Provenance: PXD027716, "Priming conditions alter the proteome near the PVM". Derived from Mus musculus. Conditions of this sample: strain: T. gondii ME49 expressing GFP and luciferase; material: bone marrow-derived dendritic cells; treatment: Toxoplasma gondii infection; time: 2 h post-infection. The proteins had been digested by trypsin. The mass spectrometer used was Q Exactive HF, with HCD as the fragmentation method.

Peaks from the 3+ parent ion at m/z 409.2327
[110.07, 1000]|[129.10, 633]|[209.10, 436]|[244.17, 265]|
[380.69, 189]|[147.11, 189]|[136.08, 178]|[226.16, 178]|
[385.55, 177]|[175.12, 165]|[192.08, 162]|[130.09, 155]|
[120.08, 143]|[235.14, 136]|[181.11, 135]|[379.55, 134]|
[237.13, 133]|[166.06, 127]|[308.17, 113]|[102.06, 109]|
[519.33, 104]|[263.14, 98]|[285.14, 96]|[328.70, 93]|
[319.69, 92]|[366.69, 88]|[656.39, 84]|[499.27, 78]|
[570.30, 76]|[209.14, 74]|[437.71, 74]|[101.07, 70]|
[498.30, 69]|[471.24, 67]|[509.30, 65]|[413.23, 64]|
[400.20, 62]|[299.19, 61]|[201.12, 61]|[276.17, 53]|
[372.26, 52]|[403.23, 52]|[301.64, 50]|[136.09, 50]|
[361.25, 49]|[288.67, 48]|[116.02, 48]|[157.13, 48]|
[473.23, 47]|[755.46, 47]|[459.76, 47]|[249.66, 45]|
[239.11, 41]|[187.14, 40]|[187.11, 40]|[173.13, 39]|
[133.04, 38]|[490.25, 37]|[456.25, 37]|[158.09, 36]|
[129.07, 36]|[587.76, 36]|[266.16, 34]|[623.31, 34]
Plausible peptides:
* AHVYVHFKPK	99%
Modified residues: none
Elemental formula: C60H88N16O12
Theoretical neutral mass: 1224.6768 Da
Error: -0.4 ppm
Explained intensity: 69%
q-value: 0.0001
Species: Mus musculus
Observed mass: 1224.676 Da
Residues the ladder does not order: none
Peaks accounted for:
| m/z | ion |
|---|---|
| 147.11 | y1 +K |
| 244.17 | y2 +P |
| 372.26 | y3 +K |
| 519.33 | y4 +F |
| 656.39 | y5 +H |
| 328.70 | y5 2+ |
| 755.46 | y6 +V |
| 459.76 | y7 2+ +Y |
| 509.30 | y8 2+ +V |
| 385.55 | y9 3+ +H |
| 209.10 | b2 +AH |
| 308.17 | b3 +V |
| 471.24 | b4 +Y |
| 570.30 | b5 +V |
| 129.10 | y1-H2O |
| 130.09 | y1-NH3 |
| 226.16 | y2-H2O |
| 181.11 | a2 |
| 403.23 | parent-H2O 3+ |
| 209.14 | int. HV-CO |
| 235.14 | int. VY-CO |
| 237.13 | int. HV |
| 263.14 | int. VY |
| 276.17 | int. FK |
| 285.14 | int. HF |
| 400.20 | int. HVY |
| 413.23 | int. HFK |
| 499.27 | int. HVYV |
| 110.07 | Imm-H |
| 120.08 | Imm-F |
| 136.08 | Imm-Y |